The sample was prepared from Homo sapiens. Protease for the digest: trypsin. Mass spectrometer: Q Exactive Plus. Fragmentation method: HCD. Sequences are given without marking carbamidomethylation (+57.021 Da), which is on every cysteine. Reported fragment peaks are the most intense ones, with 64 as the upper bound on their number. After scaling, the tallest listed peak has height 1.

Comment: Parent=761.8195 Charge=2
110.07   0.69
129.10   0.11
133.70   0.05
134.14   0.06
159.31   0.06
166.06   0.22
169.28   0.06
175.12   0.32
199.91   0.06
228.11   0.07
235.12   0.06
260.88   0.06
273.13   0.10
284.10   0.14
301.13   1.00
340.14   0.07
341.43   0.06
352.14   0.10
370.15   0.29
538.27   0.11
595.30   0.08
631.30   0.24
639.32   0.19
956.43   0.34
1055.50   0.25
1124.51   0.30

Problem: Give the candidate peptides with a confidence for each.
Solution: YHS[Phospho]VSTETPHER - 0.95

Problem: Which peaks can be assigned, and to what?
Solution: y1 = 175.12, y4 = 538.27, y5 = 639.32, y8 = 956.43, y9 = 1055.50, b2 = 301.13, y10-H3PO4 = 1124.51, y11-H3PO4++ = 631.30, b3-H3PO4 = 370.15, a2 = 273.13, PH internal = 235.12, H immonium = 110.07

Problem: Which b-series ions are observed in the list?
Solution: b2.

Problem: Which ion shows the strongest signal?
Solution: The signal at m/z 301.13 is annotated b2: the first 2 residues (YH), charge 1+.

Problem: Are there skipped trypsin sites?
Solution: No missed cleavages.

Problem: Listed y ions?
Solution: y1, y4, y5, y8 and y9.